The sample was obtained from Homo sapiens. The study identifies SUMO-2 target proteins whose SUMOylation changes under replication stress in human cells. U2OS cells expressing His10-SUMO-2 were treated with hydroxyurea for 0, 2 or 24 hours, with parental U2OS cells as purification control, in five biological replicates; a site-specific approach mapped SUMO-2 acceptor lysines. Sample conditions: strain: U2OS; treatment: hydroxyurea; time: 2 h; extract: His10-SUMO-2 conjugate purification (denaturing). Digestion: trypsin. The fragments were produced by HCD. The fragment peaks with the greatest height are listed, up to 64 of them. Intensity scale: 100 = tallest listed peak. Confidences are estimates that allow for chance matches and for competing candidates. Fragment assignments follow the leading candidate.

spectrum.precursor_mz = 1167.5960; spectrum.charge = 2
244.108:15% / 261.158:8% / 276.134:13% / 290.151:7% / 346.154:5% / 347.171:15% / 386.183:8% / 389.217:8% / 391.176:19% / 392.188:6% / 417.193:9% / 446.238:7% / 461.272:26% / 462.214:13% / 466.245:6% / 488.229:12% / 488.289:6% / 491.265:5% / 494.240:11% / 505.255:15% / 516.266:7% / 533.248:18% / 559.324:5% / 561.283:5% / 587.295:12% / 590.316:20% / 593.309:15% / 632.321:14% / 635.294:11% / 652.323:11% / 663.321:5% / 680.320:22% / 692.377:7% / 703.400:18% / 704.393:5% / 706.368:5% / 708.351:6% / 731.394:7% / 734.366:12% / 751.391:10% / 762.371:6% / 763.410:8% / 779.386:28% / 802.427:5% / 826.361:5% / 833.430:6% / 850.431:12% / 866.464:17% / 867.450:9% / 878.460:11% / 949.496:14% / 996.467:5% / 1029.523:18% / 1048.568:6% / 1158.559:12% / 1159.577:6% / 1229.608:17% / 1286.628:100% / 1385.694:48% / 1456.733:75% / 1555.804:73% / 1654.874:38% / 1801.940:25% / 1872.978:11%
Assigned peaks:
261.158  y2 +NK
461.272  y4 +SL
590.316  y5 +E
703.400  y6 +L
866.464  y7 +Y
1029.523  y8 +Y
1158.559  y9 +E
1229.608  y10 +A
1286.628  y11 +G
1385.694  y12 +V
1456.733  y13 +A
1555.804  y14 +V
1654.874  y15 +V
1801.940  y16 +F
1872.978  y17 +A
244.108  b2 +WG
391.176  b3 +F
462.214  b4 +A
533.248  b5 +A
680.320  b6 +F
779.386  b7 +V
878.460  b8 +V
949.496  b9 +A
1048.568  b10 +V
505.255  a5
652.323  a6
751.391  a7
276.134  int. GFA
290.151  int. FAA
347.171  int. GFAA
389.217  int. AAFV
First choice: WGFAAFVVAVGAEYYLESLNK (secure)
Formula: C113H160N24O30
Mass error: +1.8 ppm
Share of listed intensity explained: 74%
Backbone bonds with an ion: 17 of 20
Protein match: NADH dehydrogenase [ubiquinone] 1 beta subcomplex subunit 3 (NDUFB3, O43676)
Position in protein: 73-93
Measured neutral mass: 2333.177 Da
Residues whose order the peaks leave open: W1-G2, S18-L19, N20-K21